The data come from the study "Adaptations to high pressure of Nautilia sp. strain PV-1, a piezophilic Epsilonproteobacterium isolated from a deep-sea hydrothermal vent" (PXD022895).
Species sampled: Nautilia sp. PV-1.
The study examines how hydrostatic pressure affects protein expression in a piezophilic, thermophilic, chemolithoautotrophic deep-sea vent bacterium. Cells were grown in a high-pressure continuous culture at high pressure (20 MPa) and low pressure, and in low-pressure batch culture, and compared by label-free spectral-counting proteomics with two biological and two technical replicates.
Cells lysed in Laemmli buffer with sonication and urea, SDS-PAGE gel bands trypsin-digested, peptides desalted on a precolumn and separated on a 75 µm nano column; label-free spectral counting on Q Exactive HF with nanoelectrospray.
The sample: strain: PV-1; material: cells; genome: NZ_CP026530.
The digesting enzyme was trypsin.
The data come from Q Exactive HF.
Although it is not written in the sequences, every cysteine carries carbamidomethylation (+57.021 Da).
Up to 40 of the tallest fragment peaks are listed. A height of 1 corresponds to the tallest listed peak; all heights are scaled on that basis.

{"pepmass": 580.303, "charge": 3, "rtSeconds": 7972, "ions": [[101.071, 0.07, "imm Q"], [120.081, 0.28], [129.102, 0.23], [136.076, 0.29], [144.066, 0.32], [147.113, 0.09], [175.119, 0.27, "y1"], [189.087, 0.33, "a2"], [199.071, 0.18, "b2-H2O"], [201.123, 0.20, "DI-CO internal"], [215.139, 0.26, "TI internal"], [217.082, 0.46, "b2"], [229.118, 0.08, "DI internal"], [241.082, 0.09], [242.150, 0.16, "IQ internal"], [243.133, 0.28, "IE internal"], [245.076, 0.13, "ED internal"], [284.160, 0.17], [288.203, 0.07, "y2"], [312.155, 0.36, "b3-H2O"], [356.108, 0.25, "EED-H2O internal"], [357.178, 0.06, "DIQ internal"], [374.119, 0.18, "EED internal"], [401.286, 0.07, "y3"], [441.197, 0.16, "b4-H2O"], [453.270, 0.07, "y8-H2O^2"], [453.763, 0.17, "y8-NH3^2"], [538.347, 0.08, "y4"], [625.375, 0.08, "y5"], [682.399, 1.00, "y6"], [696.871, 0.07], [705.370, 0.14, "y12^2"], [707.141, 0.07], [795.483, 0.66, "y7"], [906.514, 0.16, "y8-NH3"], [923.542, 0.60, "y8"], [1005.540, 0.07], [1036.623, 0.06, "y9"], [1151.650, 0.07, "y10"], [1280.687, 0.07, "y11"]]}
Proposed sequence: DTIEEDIQIGSHLIR, 0.99
Modified residues: none
Formula: C74H123N21O27
Calculated monoisotopic mass: 1737.8897 Da
Matched intensity: 80%
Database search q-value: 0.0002
Measured neutral mass: 1737.887 Da
Order not fixed by the main ion series: D1-T2